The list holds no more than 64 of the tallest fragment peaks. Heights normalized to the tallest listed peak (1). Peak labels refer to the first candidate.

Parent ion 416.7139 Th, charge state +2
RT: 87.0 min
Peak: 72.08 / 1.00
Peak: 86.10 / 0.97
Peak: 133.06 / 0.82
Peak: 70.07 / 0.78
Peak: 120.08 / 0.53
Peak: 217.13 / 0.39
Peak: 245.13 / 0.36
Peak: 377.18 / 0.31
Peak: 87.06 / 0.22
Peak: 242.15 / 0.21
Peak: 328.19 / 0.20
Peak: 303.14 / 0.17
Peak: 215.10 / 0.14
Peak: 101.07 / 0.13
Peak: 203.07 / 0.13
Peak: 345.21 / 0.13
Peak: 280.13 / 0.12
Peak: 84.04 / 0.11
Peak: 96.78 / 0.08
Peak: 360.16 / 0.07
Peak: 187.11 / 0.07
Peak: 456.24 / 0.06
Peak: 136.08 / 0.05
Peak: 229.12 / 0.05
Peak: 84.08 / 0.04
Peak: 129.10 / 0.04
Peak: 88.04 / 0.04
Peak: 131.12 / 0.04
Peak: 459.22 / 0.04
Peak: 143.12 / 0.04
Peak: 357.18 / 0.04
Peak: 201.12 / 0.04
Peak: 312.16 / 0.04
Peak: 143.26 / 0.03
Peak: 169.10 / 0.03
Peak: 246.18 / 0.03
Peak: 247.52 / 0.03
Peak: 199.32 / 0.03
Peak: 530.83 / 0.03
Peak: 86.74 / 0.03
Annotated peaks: 133.06 is y1 +N, 280.13 is y2 +F, 377.18 is y3 +P, 215.10 is b2 +VD, 328.19 is b3 +L, 456.24 is b4 +Q, 360.16 is y3-NH3, 187.11 is a2, 201.12 is internal DL-CO, 217.13 is internal PF-CO, 229.12 is internal DL, 242.15 is internal LQ, 245.13 is internal PF, 357.18 is internal DLQ, 70.07 is P immonium, 72.08 is V immonium, 84.04 is Q-NH3 immonium, 86.10 is L/I immonium, 87.06 is N immonium, 88.04 is D immonium, 101.07 is Q immonium, 120.08 is F immonium
Proposed peptide: VDLQPFN
Confidence in the match: confident
Modified residues: none | Calculated monoisotopic mass: 831.4127 Da | Matched intensity: 87% | Cleavages seen: 5 of 6 | Protein's organism: Escherichia coli | Neutral mass: 831.413 Da | Order not shown by the fragments: V1-D2

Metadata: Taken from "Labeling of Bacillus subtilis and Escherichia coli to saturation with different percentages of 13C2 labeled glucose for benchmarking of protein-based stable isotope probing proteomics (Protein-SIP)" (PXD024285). The study's record names Escherichia coli and Bacillus subtilis subsp. subtilis 6051-HGW. Recorded for this sample: strain: K12; material: cells; medium: M9 minimal medium with glucose; treatment: glucose-2-13C labeling; dose: 0% 13C2 glucose (natural abundance). Protein cleavage by trypsin. Run on Q Exactive Plus, fragmented with HCD.